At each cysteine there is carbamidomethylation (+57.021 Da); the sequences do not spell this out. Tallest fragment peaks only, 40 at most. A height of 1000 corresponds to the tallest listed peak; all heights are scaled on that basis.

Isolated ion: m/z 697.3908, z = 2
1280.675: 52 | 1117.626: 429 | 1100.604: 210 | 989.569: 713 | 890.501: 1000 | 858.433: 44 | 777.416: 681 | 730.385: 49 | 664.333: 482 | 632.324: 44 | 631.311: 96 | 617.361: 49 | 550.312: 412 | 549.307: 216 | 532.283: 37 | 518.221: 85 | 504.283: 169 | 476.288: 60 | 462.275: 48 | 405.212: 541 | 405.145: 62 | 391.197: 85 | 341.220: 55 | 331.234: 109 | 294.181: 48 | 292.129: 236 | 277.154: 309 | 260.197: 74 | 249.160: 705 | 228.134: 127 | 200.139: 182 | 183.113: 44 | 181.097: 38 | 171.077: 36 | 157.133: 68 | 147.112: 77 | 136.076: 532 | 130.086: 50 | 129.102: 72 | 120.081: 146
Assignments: y1 +K 147.112, y2 +L 260.197, y3 +A 331.234, y4 +M 462.275, y5 +S 549.307, y6 +D 664.333, y7 +I 777.416, y8 +L 890.501, y9 +V 989.569, y10 +Q 1117.626, b2 +LY 277.154, b3 +Q 405.212, b4 +V 504.283, b5 +L 617.361, y1-H2O 129.102, y1-NH3 130.086, y5-NH3 532.283, y10-NH3 1100.604, y10-H2O 2+ 550.312, a2 249.160, a4 476.288, int QV-CO 200.139, int QV 228.134, int YQ 292.129, int QVL 341.220, int YQV 391.197, int DSMA 405.145, Y immonium 136.076
Interpretation: LYQVLIDSMALK
Confidence in the match: 99%
PTMs: none | Molecular formula: C64H108N14O18S | Theoretical neutral mass: 1392.7687 Da | Mass error: -1.2 ppm | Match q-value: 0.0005 | Observed mass: 1392.767 Da | Order not fixed by the main ion series: L1-Y2

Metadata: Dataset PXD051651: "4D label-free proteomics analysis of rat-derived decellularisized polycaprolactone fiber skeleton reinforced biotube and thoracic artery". The sample is from Rattus norvegicus. Sample conditions: material: decellularized polycaprolactone fiber reinforced biotube. Enzyme used for proteolysis: trypsin. The measurements used Orbitrap Fusion as the mass spectrometer and HCD for fragmentation.